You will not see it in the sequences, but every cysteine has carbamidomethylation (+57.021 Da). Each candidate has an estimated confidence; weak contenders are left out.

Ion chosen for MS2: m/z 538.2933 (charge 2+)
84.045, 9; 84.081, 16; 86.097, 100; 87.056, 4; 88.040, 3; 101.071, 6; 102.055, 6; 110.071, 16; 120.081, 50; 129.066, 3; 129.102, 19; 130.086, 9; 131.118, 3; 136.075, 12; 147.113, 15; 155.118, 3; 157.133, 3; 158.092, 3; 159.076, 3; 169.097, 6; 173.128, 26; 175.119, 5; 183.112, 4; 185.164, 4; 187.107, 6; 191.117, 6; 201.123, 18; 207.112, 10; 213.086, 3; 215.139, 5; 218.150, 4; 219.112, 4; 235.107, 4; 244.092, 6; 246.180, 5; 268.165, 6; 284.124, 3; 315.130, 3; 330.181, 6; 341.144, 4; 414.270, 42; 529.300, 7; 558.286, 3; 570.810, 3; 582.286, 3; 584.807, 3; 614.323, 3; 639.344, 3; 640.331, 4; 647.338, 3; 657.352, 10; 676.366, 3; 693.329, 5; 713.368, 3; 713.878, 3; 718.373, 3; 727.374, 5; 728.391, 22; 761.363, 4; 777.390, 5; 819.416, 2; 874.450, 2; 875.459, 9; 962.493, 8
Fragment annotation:
86.097: immonium L/I
120.081: immonium F
414.270: y4
173.128: a2
728.391: y7
129.102: y1-18
201.123: b2
84.081: immonium K-17
147.113: y1
207.112: int(SF-28)
657.352: y6
875.459: y8
130.086: y1-17
84.045: immonium Q-17
962.493: y9
529.300: y5
101.071: immonium Q
191.117: int(FA-28)
330.181: b3-18
268.165: int(PAV)
244.092: int(QD)
169.097: int(PA)
246.180: y2
640.331: y6-17
341.144: int(QDP)
235.107: int(SF)
219.112: int(FA)
183.112: b2-18
213.086: int(DP)
88.040: immonium D
315.130: int(AQD)
639.344: y6-18
284.124: int(DPA)
Best candidate: LSFAQDPAVK
Posterior probability: 99%
Mass error: +1.0 ppm | Explained intensity: 77% | Bond coverage: 8 of 9 | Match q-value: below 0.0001 | Protein: Heat shock 70 kDa protein 4L (hspa4l, X1WBR5) | Neutral mass: 1074.572 Da | Order taken from the database: P7-A8

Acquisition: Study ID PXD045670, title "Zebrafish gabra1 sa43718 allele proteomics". Derived from Danio rerio. Experimental condition: material: whole brain homogenate. Protease: trypsin. MS/MS acquired on Q Exactive.